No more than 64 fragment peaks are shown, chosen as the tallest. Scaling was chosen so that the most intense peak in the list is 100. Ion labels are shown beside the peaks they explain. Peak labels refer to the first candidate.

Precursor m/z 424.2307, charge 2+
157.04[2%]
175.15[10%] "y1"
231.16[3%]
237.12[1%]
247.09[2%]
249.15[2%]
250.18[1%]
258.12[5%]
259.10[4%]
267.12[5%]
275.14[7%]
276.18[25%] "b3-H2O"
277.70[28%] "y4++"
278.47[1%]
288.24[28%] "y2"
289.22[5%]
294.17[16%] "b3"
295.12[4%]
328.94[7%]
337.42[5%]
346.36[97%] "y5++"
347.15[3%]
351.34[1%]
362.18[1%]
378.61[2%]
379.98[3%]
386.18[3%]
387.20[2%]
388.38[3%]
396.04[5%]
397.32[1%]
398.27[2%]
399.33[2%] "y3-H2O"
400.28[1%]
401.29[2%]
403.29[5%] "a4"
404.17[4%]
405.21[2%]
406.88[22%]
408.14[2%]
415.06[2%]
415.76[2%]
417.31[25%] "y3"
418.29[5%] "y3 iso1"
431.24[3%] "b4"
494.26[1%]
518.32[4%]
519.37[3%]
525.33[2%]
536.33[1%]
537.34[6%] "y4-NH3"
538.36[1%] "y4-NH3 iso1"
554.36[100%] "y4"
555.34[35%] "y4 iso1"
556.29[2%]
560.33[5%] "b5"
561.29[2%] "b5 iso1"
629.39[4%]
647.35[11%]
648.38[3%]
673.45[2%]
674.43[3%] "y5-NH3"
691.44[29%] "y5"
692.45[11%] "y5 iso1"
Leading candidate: GVHHELR [confident]
Mass error: +1.0 ppm
Share of listed intensity explained: 74%
Cleavages seen: 5 of 6
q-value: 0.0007
Residues whose order the peaks leave open: G1-V2

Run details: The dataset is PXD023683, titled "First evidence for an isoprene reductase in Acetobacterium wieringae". The sample: organism: enrichment culture (Acetobacterium wieringae and Comamonas sp.); material: cells; medium: H2/bicarbonate minimal medium; treatment: no isoprene; time: 10 days. The proteins were cleaved with trypsin. Fragment spectra were generated by HCD and measured on Orbitrap Fusion Lumos. Fragment tolerance: 0.5 m/z.